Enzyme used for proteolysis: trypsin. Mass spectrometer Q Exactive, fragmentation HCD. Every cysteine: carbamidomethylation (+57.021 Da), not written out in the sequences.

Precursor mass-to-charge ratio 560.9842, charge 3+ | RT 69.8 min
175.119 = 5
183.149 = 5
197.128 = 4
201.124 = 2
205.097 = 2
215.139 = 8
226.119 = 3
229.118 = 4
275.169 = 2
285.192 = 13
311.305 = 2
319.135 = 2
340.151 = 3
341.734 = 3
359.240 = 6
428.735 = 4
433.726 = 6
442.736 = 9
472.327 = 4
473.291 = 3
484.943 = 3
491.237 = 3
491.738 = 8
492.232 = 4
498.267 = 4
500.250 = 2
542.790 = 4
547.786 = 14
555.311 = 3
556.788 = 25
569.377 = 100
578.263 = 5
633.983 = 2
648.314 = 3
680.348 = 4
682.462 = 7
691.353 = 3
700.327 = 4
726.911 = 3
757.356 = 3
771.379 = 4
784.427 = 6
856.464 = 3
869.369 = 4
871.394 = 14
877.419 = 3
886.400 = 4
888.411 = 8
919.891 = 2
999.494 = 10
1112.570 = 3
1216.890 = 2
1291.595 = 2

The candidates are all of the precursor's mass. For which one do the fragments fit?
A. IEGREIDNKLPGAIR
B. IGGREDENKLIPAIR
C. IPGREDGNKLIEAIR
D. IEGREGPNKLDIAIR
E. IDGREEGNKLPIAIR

The answer is IDGREEGNKLPIAIR, option E. Series b and y, matched ions: 3 for A, 13 for B, 3 for C, 4 for D and 17 for E.

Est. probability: 0.99
Interpreted peaks: 175.119 = y1, 359.240 = y3, 472.327 = y4, 569.377 = y5, 285.192 = y5^2, 682.462 = y6, 341.734 = y6^2, 726.911 = y13^2, 784.427 = y14^2, 229.118 = b2, 700.327 = b6, 757.356 = b7, 871.394 = b8, 999.494 = b9, 500.250 = b9^2, 1112.570 = b10, 556.788 = b10^2, 491.237 = b9-H2O^2, 491.738 = b9-NH3^2, 547.786 = b10-H2O^2, 201.124 = a2, 555.311 = prec-NH3^3